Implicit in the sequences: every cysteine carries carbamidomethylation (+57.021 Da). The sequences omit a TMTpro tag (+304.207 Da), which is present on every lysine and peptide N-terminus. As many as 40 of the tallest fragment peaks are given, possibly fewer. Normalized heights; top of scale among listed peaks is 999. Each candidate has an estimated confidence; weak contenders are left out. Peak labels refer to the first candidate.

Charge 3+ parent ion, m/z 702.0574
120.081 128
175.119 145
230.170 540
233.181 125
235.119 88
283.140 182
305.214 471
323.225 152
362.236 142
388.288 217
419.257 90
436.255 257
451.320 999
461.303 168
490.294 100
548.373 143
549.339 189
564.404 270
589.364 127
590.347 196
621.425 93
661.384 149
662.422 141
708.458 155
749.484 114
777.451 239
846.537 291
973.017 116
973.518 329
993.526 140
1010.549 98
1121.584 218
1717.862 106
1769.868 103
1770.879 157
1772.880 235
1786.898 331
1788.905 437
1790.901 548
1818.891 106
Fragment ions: y1 = 451.320, y2 = 564.404, y4 = 749.484, y5 = 846.537, b1 = 436.255, b2 = 549.339, b3 = 662.422, b4 = 777.451, b6 = 993.526, b7 = 1121.584, PGQ internal = 283.140, whole tag = 305.214
Sequence: MLLDSEQHPGQLK, probability 90%
Modifications: only the fixed ones | Formula: C80[13C]14H156N20[15N]4O27S | Monoisotopic mass: 2103.1644 Da | Mass error: -6.6 ppm | Matched intensity: 40% | Bond coverage: 10 of 12 | Protein match: Pyrroline-5-carboxylate reductase (Pycr1, A0ABK0LMJ1) | Position in protein: 290-302 | Protein's organism: Rattus norvegicus | Residues the ladder does not order: S5-E6, G10-Q11

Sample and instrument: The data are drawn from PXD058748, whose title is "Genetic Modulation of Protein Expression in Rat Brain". The sample analysed here came from Rattus norvegicus. Conditions of this sample: material: whole brain. The proteins underwent trypsin digestion. The peptide ions were fragmented by HCD; the mass spectrometer was Orbitrap Fusion.